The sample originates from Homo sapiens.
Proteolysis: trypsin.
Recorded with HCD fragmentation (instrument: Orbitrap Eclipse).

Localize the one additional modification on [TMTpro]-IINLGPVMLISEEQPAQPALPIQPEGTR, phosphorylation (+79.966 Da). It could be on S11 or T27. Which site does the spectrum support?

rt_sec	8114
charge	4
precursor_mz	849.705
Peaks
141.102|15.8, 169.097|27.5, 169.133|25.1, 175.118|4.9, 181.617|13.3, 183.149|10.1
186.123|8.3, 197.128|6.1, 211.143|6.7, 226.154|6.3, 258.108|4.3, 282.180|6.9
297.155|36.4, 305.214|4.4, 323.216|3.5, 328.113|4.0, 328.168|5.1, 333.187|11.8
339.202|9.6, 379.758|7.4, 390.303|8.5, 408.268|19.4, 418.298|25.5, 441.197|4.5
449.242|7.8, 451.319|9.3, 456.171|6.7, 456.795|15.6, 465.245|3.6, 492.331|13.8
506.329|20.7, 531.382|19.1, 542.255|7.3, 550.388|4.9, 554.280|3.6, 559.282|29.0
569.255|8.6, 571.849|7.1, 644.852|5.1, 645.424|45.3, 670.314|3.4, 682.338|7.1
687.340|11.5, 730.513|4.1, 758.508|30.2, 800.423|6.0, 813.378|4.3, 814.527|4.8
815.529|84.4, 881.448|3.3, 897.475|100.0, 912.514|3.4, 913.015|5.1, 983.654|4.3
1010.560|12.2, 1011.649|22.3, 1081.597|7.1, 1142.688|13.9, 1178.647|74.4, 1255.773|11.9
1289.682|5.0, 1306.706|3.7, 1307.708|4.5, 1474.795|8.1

Ion(s) y(5) at 559.282, y(8) at 897.475 and y(11) at 1178.647: match for S11, no match for T27. The peptide is [TMTpro]-IINLGPVMLIS[Phospho]EEQPAQPALPIQPEGTR; the site is S11.

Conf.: 99%
Explained peaks: [(897.475, "y(8)"), (815.529, "b(5)"), (1178.647, "y(11)"), (645.424, "b(3)"), (297.155, "int. QPA"), (758.508, "b(4)"), (559.282, "y(5)"), (169.097, "int. PA"), (418.298, "b(1)"), (169.133, "int. PV-CO"), (1011.649, "b(7)"), (531.382, "b(2)"), (141.102, "int. PA-CO"), (1142.688, "b(8)"), (1010.560, "y(9)"), (1255.773, "b(9)"), (333.187, "y(3)"), (687.340, "y(6)"), (183.149, "int. LP-CO"), (339.202, "int. PIQ"), (390.303, "a(1)"), (1474.795, "y(14)"), (449.242, "y(8)++"), (542.255, "y(5)-NH3"), (1081.597, "y(10)"), (282.180, "int. PAL"), (211.143, "int. LP"), (197.128, "int. PV"), (800.423, "y(7)"), (328.168, "int. PVM"), (644.852, "y(12)-H2O++"), (1289.682, "y(12)-NH3"), (175.118, "y(1)"), (1307.708, "y(12) iso1"), (305.214, "whole tag"), (258.108, "int. EQ"), (983.654, "a(7)"), (730.513, "a(4)"), (1306.706, "y(12)"), (465.245, "int. PAQPA"), (670.314, "y(6)-NH3")]